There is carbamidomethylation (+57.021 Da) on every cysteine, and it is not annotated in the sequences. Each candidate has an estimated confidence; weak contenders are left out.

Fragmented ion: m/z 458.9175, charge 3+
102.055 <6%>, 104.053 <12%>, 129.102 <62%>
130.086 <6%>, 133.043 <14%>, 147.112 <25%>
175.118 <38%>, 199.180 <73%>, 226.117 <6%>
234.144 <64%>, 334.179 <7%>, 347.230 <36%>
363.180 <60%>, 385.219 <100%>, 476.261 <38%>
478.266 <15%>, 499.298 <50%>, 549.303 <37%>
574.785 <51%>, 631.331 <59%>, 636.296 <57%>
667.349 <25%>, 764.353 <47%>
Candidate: LIRQEGEAMLSK
Reliability: 0.99
Calculated mass: 1373.7337 Da; Precursor error: -2.2 ppm; Explained intensity: 50%; Bond coverage: 7 of 11; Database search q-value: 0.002; Protein: Ribosomal RNA large subunit methyltransferase H (rlmH, Q88DL7); Precursor neutral mass: 1373.731 Da
Explained peaks: imm. E (102.055); imm. M (104.053); y1-H2O (129.102); y1-NH3 (130.086); y1 (147.112); a2 (199.180); y2 (234.144); y3 (347.230); y4 (478.266); y5 (549.303); y10^2 (574.785); y11^2 (631.331)
Likely co-fragmented peptide: RIDPQGACIGMR/3 at m/z 458.56, with y1 (175.118); y3 (363.180); b3 (385.219); y4 (476.261); y5 (636.296); b6 (667.349); y7 (764.353)

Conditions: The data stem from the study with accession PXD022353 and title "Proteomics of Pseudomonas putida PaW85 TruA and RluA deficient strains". Origin (species): Pseudomonas putida KT2440. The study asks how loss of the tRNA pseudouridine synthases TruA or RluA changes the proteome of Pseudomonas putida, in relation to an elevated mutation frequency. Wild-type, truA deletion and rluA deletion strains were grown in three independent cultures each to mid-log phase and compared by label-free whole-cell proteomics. Experimental condition: strain: PaW85 (KT2440 isogenic); material: whole cells; genotype: truA deletion; medium: M9 glucose + casamino acids; time: mid-log phase. The peptides come from proteins digested with trypsin. These spectra were measured on LTQ Orbitrap XL.